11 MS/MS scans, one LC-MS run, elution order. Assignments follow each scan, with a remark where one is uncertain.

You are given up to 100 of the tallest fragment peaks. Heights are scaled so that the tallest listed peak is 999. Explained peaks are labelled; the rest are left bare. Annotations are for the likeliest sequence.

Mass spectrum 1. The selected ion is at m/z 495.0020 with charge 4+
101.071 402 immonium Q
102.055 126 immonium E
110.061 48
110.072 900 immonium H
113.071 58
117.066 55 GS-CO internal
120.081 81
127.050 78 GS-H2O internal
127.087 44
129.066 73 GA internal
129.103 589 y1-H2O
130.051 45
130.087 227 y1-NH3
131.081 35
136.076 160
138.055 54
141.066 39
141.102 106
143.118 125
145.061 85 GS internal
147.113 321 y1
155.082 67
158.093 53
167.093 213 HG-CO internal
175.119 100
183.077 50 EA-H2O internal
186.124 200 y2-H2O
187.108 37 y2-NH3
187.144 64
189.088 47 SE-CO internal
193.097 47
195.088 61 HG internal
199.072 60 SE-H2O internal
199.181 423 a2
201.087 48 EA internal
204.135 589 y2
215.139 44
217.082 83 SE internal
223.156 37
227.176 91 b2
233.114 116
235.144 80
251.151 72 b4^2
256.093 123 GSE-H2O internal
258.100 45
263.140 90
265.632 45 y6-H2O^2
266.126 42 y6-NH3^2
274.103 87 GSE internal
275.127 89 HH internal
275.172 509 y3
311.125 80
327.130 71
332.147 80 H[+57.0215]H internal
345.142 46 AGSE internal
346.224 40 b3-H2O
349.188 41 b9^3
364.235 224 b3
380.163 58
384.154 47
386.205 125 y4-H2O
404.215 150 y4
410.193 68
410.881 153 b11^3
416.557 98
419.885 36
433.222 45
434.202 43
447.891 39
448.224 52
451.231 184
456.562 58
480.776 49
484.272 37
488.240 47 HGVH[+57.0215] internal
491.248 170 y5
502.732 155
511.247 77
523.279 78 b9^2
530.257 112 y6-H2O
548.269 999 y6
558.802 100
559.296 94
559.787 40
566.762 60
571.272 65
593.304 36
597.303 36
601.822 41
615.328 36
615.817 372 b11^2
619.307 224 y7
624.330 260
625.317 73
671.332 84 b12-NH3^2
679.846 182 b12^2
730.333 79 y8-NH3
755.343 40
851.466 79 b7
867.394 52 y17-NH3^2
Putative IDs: {"LIHHGVH[+57.0215]HGANQAGSEAGK": "45%", "LIHH[+57.0215]GVHHGANQAGSEAGK": "15%", "LIHHGVHH[+57.0215]GANQAGSEAGK": "10%"}
Localization is not certain.

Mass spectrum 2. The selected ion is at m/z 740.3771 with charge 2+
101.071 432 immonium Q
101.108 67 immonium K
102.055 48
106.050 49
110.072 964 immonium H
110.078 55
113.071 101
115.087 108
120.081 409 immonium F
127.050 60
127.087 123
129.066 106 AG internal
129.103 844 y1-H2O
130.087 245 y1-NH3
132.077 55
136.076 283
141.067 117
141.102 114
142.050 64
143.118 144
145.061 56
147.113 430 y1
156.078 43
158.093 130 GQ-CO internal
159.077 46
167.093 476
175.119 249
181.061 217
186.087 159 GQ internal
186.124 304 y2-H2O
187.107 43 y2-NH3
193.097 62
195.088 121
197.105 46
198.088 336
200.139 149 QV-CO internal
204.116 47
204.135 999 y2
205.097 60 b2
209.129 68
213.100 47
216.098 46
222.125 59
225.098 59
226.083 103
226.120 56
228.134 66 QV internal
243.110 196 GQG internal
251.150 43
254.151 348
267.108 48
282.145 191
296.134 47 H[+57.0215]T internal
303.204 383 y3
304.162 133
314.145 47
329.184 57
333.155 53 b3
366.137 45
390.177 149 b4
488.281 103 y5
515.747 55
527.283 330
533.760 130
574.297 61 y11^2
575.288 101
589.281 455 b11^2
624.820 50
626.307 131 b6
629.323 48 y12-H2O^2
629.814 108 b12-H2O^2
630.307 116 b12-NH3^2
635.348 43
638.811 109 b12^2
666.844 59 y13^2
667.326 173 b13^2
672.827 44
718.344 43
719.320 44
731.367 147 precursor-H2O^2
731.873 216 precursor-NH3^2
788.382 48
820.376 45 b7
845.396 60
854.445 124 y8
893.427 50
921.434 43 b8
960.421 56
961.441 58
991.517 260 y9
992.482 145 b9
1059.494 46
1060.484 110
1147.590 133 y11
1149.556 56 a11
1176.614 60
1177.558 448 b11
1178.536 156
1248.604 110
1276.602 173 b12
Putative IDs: {"FGQGVHH[+57.0215]TAGQVGK": "90%"}
Chemical formula: C64H98N22O19

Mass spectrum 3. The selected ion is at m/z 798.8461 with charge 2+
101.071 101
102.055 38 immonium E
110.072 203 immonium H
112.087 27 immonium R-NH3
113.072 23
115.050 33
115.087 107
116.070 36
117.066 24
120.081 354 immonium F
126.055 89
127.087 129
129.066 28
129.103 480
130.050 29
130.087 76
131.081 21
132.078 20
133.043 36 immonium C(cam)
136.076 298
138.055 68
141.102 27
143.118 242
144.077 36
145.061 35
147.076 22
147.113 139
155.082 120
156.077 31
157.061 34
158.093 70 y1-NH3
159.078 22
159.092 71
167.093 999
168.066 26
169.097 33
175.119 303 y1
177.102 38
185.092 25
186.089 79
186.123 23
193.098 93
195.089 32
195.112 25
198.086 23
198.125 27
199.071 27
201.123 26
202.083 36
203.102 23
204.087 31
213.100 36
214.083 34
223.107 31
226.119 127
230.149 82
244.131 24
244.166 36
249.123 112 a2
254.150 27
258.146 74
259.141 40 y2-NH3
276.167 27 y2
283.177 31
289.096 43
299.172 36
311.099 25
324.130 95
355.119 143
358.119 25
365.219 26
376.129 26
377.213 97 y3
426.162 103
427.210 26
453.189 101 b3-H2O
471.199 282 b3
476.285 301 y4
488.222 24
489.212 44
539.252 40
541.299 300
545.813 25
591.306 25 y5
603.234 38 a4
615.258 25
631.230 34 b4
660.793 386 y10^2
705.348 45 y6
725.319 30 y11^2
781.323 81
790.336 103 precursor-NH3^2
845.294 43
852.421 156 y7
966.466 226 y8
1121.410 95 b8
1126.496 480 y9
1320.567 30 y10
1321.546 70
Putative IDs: {"FEH[+57.0215]C[+57.0215]NFNDVTTR": "75%"}

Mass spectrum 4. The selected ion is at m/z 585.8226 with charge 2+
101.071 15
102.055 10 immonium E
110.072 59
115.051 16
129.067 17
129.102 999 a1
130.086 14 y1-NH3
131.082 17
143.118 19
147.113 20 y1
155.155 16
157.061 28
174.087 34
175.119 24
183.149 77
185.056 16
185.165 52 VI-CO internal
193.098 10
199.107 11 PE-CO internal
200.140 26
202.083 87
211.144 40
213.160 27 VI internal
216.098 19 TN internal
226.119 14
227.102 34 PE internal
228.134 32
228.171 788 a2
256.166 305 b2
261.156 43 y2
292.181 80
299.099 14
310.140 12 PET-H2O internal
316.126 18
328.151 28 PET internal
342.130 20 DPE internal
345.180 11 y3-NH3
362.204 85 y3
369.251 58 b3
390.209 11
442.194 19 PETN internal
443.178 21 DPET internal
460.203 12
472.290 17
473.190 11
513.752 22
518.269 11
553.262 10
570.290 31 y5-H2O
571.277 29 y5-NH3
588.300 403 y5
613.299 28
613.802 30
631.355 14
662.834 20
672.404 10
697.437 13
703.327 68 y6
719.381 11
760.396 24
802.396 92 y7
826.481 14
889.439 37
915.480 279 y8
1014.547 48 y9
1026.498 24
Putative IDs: {"[+57.0215]-VVIVDPETNK": "90%"}
Chemical formula: C51H87N13O18

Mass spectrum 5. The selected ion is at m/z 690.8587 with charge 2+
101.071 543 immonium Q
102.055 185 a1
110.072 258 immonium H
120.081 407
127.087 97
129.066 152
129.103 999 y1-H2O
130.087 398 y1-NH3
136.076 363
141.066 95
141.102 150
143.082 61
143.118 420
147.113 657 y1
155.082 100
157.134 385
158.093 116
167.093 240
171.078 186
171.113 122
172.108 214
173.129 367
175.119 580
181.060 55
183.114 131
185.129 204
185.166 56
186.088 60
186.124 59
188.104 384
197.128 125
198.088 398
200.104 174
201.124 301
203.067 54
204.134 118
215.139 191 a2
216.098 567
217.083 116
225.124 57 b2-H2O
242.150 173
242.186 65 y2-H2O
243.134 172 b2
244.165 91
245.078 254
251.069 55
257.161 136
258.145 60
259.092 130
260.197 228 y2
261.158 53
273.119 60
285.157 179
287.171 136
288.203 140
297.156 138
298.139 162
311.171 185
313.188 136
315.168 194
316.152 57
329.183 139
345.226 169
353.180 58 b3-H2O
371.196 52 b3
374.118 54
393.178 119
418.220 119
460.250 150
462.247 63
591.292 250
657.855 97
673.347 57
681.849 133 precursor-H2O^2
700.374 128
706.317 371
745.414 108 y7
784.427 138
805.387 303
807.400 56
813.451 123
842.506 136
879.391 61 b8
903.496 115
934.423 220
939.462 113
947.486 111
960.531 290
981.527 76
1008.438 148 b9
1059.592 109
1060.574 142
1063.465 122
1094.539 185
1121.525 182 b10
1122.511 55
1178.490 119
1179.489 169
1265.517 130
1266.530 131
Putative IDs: {"ELQAH[+57.0215]GADELLK": "70%"}

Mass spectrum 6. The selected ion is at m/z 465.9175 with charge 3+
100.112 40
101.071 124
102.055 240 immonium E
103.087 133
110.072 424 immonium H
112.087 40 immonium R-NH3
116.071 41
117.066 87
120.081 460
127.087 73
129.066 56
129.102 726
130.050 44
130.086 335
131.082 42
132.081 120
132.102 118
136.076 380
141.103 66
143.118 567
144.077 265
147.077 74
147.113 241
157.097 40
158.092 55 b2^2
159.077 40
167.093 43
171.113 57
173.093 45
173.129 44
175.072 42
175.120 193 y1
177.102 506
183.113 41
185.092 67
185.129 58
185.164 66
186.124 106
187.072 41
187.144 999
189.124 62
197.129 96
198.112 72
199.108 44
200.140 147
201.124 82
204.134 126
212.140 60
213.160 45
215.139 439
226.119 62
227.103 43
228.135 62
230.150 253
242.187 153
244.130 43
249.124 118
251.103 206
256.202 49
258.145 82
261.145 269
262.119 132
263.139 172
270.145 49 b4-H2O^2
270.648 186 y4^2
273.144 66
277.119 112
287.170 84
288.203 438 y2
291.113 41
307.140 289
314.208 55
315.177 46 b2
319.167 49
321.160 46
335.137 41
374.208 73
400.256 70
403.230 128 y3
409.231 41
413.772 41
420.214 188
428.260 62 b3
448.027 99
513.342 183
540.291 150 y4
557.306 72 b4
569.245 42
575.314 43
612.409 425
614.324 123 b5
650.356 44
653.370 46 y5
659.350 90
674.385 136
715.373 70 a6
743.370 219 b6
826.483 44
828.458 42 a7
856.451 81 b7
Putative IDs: {"[+57.0215]-RTLEGELHDLR": "45%"}

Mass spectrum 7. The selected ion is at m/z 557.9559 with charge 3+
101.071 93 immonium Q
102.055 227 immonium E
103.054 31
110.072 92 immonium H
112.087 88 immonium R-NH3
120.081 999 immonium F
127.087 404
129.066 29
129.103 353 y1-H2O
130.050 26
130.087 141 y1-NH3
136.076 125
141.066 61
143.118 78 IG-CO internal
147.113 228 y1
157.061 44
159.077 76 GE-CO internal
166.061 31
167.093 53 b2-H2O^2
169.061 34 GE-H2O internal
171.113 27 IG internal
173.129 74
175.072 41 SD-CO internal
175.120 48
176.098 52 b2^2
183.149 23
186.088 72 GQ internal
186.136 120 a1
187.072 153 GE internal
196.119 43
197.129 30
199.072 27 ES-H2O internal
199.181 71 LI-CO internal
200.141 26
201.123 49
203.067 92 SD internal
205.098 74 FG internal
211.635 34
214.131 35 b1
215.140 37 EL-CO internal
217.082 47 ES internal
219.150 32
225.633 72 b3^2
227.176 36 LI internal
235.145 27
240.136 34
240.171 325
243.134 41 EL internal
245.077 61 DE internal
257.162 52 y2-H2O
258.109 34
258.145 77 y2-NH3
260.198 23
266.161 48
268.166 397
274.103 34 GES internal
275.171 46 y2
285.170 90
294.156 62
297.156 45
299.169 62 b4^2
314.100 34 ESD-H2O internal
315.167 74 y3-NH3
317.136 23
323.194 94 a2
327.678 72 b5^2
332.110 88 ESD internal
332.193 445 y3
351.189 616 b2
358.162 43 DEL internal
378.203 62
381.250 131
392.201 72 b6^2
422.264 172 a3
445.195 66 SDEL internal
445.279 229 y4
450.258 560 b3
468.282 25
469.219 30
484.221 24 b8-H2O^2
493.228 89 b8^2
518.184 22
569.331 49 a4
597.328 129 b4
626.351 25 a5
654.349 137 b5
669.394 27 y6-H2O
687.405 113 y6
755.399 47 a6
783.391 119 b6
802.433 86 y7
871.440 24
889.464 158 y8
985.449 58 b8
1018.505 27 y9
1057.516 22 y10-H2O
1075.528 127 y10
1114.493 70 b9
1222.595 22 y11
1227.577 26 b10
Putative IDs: {"[+57.0215]-RHVFGESDELIGQK": "85%"}
Chemical formula: C72H114N22O24

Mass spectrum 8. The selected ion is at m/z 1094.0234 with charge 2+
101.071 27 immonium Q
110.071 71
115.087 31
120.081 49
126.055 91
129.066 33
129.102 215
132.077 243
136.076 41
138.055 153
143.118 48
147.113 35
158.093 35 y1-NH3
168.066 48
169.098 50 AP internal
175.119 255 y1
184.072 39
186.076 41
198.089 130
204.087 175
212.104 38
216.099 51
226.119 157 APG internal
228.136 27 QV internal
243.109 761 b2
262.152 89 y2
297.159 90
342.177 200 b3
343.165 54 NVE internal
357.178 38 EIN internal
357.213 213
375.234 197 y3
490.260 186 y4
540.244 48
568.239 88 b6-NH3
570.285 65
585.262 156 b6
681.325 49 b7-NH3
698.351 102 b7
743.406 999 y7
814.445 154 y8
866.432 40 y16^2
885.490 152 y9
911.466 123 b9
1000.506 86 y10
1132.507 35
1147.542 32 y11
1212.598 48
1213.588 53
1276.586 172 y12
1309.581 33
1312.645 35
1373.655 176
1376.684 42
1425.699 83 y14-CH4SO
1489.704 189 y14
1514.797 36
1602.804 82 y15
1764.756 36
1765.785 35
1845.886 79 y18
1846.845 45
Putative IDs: {"[+57.0215]-GQVGGEINVEM[+15.9949]DAAPGVDLSR": "70%"}

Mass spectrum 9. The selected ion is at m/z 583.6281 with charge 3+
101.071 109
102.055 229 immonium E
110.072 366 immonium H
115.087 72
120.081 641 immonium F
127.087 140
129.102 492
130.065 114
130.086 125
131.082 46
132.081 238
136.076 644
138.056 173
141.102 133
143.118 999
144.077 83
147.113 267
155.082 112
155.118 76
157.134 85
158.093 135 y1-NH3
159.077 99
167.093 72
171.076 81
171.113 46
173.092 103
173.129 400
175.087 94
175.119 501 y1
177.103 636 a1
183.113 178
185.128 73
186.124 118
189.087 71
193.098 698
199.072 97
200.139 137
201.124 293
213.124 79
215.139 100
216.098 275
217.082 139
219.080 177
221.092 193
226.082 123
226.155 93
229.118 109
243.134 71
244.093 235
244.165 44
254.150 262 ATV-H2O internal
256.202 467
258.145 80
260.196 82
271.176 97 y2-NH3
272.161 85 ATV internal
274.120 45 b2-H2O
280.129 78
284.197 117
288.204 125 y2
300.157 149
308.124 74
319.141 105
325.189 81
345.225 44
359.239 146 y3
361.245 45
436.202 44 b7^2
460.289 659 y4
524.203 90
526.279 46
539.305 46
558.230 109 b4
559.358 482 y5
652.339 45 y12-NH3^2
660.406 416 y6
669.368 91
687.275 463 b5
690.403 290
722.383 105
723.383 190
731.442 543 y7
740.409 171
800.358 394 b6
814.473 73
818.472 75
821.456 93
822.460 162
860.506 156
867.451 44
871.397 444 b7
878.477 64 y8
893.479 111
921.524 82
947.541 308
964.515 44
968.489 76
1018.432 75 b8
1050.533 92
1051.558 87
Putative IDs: {"[+57.0215]-FSHEEIAM[+15.9949]ATVTALR": "50%", "FSH[+57.0215]EEIAM[+15.9949]ATVTALR": "15%"}
Localization is not certain.

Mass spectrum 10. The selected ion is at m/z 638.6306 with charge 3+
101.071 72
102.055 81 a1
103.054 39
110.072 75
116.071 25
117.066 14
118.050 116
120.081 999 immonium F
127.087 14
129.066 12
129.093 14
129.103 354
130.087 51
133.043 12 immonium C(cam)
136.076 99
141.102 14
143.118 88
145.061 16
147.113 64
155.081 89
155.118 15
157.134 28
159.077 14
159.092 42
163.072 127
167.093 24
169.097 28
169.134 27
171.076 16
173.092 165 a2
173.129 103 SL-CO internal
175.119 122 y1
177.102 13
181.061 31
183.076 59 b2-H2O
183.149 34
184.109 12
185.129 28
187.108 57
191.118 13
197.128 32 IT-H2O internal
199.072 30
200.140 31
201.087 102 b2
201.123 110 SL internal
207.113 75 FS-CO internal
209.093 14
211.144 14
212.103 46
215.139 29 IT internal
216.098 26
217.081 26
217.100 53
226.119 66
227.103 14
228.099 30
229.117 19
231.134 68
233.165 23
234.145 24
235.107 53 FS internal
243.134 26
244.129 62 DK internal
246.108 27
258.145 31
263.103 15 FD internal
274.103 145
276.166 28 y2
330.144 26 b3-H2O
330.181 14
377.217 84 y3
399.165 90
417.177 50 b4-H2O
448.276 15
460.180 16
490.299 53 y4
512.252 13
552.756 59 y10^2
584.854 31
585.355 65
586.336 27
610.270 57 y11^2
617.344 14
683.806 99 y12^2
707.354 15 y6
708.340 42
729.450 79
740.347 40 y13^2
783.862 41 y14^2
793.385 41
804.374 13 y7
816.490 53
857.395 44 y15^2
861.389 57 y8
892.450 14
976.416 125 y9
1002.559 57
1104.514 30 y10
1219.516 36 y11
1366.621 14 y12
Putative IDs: {"EAFSLFDKDGD[-18.0106]GC[+57.0215]ITTR": "85%"}
Chemical formula: C82H124N22O29S

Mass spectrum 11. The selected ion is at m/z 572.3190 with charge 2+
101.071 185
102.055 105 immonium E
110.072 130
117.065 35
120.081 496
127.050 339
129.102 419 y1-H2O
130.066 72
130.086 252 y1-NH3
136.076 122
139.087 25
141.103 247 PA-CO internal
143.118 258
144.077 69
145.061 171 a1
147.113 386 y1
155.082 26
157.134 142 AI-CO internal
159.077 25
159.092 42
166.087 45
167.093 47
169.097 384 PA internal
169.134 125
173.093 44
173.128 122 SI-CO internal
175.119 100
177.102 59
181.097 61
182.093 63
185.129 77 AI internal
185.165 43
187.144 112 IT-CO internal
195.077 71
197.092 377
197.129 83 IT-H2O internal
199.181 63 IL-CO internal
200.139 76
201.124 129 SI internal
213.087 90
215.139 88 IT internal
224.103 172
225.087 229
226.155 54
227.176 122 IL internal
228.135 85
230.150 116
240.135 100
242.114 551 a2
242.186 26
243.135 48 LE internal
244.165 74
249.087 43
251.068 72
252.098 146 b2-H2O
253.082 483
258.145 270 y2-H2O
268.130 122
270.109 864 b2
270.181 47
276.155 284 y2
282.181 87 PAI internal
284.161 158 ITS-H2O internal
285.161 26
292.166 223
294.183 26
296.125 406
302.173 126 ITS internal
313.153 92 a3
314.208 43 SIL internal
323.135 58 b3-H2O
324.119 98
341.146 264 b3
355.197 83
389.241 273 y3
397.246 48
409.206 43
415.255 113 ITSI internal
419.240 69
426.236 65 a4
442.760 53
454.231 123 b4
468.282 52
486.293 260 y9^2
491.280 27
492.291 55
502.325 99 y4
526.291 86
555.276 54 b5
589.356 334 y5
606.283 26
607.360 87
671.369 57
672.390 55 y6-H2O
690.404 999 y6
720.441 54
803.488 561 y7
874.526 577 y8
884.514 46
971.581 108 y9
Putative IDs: {"[+57.0215]-DPAITSILEK": "65%", "D[+57.0215]PAITSILEK": "25%"}
Localization is not certain.

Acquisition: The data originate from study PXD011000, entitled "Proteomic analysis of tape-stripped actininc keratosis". The sample comes from Homo sapiens. Tape-stripped stratum corneum; RapiGest extraction with sonication and heating, TCEP reduction, iodoacetamide alkylation, trypsin digestion, Oasis HLB desalting; label-free LC-MS/MS on Q Exactive. Protease used: trypsin. Spectra were recorded on Q Exactive using HCD fragmentation.